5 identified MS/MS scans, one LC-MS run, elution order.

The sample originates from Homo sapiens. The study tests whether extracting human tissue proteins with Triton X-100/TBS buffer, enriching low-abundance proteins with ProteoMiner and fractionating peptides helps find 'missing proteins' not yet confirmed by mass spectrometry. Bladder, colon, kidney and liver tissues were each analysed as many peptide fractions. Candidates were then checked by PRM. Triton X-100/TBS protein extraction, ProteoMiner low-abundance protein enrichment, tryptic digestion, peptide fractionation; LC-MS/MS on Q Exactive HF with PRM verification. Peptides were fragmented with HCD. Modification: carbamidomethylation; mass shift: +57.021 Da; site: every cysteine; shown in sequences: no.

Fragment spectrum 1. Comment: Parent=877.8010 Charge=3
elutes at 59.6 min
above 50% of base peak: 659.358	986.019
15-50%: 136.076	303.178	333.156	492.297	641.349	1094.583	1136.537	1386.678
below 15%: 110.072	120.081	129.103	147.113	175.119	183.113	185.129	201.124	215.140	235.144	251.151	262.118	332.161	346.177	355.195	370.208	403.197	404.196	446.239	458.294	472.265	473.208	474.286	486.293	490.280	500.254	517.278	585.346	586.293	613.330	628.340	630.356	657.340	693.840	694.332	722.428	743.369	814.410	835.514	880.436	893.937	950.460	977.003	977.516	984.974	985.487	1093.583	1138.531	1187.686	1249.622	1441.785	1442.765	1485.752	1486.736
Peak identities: 175.119 -> y1, 303.178 -> y3, 517.278 -> y5, 659.358 -> y7, 950.460 -> y9, 1136.537 -> y11, 1249.622 -> y12, 1386.678 -> y13, 693.840 -> y13++, 1485.752 -> y14, 743.369 -> y14++, 986.019 -> y19++, 500.254 -> y5-NH3, 641.349 -> y7-H2O, 977.003 -> y19-H2O++, 977.516 -> y19-NH3++, 185.129 -> internal LA, 215.140 -> internal TL, 251.151 -> internal HL, 262.118 -> internal NF, 370.208 -> internal QAAV, 474.286 -> internal FGRL, 110.072 -> imm H, 120.081 -> imm F, 136.076 -> imm Y
Plausible peptides:
1) VSNFGRLASTLVHLGEYQAAVDGAR (0.90)
Calculated mass: 2630.3565 Da
Neutral mass: 2630.381 Da

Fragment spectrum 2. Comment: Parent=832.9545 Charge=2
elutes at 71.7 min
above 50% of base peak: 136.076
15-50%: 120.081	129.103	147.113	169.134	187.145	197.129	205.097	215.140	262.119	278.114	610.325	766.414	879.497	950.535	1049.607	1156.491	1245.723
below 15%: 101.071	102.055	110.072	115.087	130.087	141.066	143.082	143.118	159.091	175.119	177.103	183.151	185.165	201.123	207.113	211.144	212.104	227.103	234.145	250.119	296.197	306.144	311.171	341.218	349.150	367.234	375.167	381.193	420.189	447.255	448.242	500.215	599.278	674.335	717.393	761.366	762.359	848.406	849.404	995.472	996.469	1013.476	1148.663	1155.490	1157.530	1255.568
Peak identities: 147.113 -> y1, 234.145 -> y2, 447.255 -> y4, 610.325 -> y5, 766.414 -> y7, 879.497 -> y8, 950.535 -> y9, 1049.607 -> y10, 1148.663 -> y11, 1245.723 -> y12, 143.082 -> b2, 306.144 -> b3, 420.189 -> b4, 129.103 -> y1-H2O, 130.087 -> y1-NH3, 500.215 -> b5-NH3, 599.278 -> b6-NH3, 115.087 -> a2, 296.197 -> internal PVV, 311.171 -> internal NPV, 341.218 -> internal VALG, 349.150 -> internal AYN, 367.234 -> internal PVVA, 375.167 -> internal YNP, 136.076 -> imm Y
Plausible peptides:
1) AAYNPVVALGVYNVSK (0.99)
Calculated mass: 1663.8934 Da
Neutral mass: 1663.894 Da

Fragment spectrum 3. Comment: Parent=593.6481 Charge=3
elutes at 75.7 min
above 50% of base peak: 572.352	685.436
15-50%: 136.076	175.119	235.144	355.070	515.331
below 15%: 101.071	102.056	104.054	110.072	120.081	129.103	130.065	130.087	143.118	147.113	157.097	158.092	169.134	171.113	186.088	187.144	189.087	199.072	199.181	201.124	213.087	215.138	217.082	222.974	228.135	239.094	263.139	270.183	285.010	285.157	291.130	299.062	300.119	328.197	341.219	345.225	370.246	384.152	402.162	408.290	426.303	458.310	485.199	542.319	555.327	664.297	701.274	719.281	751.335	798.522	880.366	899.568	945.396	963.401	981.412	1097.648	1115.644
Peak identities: 175.119 -> y1, 345.225 -> y3, 458.310 -> y4, 515.331 -> y5, 572.352 -> y6, 685.436 -> y7, 798.522 -> y8, 899.568 -> y9, 1115.644 -> y11, 263.139 -> b2, 664.297 -> b6, 880.366 -> b8, 981.412 -> b9, 158.092 -> y1-NH3, 328.197 -> y3-NH3, 555.327 -> y6-NH3, 963.401 -> b9-H2O, 235.144 -> a2, 143.118 -> internal LG-CO, 171.113 -> internal LG, 186.088 -> internal GQ, 187.144 -> internal TI-CO, 189.087 -> internal SE-CO, 199.072 -> internal SE-H2O, 215.138 -> internal TI, 217.082 -> internal SE, 228.135 -> internal LGG, 285.157 -> internal GGLG, 341.219 -> internal ILGG, 402.162 -> internal SEGQ, 101.071 -> imm Q, 102.056 -> imm E, 136.076 -> imm Y
Plausible peptides:
1) VYSEGQSETILGGLGLR (0.99)
Calculated mass: 1777.9210 Da
Neutral mass: 1777.922 Da

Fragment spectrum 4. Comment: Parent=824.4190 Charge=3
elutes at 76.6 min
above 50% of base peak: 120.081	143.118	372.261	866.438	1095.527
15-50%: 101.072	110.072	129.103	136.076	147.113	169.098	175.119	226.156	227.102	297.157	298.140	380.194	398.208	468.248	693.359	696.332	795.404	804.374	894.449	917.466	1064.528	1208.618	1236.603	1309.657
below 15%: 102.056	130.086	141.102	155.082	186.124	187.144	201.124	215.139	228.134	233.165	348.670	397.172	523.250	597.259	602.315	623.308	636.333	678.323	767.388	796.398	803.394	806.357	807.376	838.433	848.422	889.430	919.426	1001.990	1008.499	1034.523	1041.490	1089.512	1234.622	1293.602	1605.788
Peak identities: 175.119 -> y1, 894.449 -> y7, 1008.499 -> y8, 1095.527 -> y9, 1208.618 -> y10, 1309.657 -> y11, 1605.788 -> y14, 803.394 -> y14++, 597.259 -> b6, 696.332 -> b7, 348.670 -> b7++, 795.404 -> b8, 398.208 -> b8++, 866.438 -> b9, 1034.523 -> b11, 889.430 -> b18++, 678.323 -> b7-H2O, 848.422 -> b9-H2O, 623.308 -> b13-H2O++, 297.157 -> internal PAQ, 101.072 -> imm Q, 102.056 -> imm E, 110.072 -> imm H, 120.081 -> imm F
Plausible peptides:
1) HTGDSVVVAPAQTLSNAEFQMLR (0.99)
Calculated mass: 2470.2275 Da
Neutral mass: 2470.235 Da

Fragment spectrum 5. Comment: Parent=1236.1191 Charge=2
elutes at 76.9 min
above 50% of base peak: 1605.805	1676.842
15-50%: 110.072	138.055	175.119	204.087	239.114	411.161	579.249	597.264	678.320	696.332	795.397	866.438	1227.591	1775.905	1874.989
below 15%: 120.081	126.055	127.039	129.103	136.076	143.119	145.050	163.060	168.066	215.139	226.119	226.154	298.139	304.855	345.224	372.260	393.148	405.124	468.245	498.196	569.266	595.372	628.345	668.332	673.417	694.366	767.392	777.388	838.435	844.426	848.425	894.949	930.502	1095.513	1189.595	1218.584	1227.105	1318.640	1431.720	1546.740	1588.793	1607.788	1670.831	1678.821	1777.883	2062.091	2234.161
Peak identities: 175.119 -> y1, 694.366 -> y5, 1095.513 -> y9, 1605.805 -> y14, 1676.842 -> y15, 1775.905 -> y16, 1874.989 -> y17, 239.114 -> b2, 411.161 -> b4, 498.196 -> b5, 597.264 -> b6, 696.332 -> b7, 795.397 -> b8, 866.438 -> b9, 1777.883 -> b18, 1588.793 -> y14-NH3, 393.148 -> b4-H2O, 579.249 -> b6-H2O, 678.320 -> b7-H2O, 777.388 -> b8-H2O, 848.425 -> b9-H2O, 569.266 -> a6, 668.332 -> a7, 1227.105 -> p-H2O++, 1227.591 -> p-NH3++, 215.139 -> internal TL, 110.072 -> imm H, 120.081 -> imm F
Plausible peptides:
1) HTGDSVVVAPAQTLSNAEFQMLR (0.90)
Calculated mass: 2470.2275 Da
Neutral mass: 2470.224 Da